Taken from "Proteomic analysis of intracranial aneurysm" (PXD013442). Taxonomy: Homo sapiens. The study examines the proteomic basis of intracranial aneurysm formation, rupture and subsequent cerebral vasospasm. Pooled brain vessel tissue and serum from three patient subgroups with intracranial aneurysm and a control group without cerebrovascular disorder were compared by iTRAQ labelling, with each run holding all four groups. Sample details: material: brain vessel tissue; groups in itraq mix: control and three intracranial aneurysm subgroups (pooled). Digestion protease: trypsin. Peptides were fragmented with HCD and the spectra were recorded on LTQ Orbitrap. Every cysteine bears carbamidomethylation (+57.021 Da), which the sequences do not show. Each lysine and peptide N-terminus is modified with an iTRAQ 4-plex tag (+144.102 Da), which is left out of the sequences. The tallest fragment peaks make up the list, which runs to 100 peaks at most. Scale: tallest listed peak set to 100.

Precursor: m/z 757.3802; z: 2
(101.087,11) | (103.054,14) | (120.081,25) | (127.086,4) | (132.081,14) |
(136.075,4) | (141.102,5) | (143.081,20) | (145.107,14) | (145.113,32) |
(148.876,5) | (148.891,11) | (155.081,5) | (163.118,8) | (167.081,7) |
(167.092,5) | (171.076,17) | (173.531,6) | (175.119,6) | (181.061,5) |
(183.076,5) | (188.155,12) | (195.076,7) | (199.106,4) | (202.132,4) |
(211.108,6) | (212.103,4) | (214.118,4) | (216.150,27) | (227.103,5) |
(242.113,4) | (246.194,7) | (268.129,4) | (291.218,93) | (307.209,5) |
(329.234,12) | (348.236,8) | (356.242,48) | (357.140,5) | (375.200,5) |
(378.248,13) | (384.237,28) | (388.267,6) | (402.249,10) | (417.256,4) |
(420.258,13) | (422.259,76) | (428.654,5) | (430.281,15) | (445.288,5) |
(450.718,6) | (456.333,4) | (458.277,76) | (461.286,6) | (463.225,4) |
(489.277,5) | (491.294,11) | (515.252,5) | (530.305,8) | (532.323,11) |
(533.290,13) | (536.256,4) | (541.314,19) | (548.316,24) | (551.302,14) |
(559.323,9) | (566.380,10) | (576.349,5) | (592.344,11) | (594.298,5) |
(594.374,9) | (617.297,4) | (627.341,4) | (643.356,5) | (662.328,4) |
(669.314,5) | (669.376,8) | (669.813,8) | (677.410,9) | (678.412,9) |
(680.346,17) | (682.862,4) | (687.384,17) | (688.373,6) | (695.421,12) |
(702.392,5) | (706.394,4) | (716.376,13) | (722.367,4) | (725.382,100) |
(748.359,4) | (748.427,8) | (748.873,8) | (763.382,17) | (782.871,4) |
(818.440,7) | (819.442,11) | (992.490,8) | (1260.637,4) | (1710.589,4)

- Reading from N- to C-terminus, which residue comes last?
  That is lysine (K).

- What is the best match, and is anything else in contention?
  ALETQM(+15.99)EEMK
Certainty: near certain, 99%
Close rivals: -

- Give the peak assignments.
  p-CH4SO++ (725.382) | y1+ (291.218) | y2+ (422.259) | b3+ (458.277) | b1+ (216.150) | b4-H2O+ (541.314) | y5-CH4SO+ (763.382) | y4+ (680.346) | b5+ (687.384) | a3+ (430.281) | y3+ (551.302) | y3-H2O+ (533.290) | b2+ (329.234) | a1+ (188.155) | b4+ (559.323) | b5-H2O+ (669.376) | y7-CH4SO+ (992.490) | p-NH3++ (748.873)

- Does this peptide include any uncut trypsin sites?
  No missed sites.

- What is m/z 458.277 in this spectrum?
  Assignment for m/z 458.277: b3+, i.e. the first 3 residues (ALE), charge 1+.